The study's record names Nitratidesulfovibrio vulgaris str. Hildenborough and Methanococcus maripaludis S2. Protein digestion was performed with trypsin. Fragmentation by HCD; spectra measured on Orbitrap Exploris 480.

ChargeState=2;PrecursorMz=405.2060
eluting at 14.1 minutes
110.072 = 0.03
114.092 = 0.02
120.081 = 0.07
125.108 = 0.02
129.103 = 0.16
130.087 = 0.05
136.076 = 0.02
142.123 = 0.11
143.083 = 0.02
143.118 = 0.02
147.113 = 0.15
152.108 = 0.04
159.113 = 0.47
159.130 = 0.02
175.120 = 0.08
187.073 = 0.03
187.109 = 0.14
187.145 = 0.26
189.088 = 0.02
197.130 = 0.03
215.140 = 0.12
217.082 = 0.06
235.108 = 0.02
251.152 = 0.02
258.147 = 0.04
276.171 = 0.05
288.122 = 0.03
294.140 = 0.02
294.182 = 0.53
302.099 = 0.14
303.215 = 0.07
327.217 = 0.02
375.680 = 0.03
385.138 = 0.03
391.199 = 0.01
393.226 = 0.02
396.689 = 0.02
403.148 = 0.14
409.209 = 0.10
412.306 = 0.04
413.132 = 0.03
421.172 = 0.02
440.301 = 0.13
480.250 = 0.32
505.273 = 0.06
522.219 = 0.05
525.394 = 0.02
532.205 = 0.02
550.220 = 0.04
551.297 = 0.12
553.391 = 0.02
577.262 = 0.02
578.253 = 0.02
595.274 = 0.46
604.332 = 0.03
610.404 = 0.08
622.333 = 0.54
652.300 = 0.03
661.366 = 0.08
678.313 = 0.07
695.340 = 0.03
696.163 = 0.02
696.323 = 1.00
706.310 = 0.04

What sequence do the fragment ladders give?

Converting the precursor at m/z 405.2060 (2+) to neutral mass gives 808.397 Da.

Beginning at water plus a proton (19.018), read the y ions from the C-terminus:
y1 147.113: +128.095 = K
y2 294.182: +147.069 = F
y3 409.209: +115.027 = D
y4 480.250: +71.041 = A
y5 595.274: +115.024 = D
y6 696.323: +101.049 = T
Remainder from the last y ion to MH+: 113.08 = L/I

The peptide ITDADFK is the match, with a theoretical mass of 808.397 Da. These steps cannot tell L from I.

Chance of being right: 0.99
What each peak is:
mz,ion
120.08,Imm-F
129.10,y1-H2O
130.09,y1-NH3
147.11,y1
187.07,int(DA)
187.15,a2
189.09,int(TD-CO)
197.13,b2-H2O
215.14,b2
217.08,int(TD)
276.17,y2-H2O
288.12,int(TDA)
294.18,y2
302.10,int(DAD)
391.20,y3-H2O
396.69,precursor-NH3^2
403.15,int(TDAD)
409.21,y3
480.25,y4
577.26,y5-H2O
578.25,y5-NH3
595.27,y5
678.31,y6-H2O
696.32,y6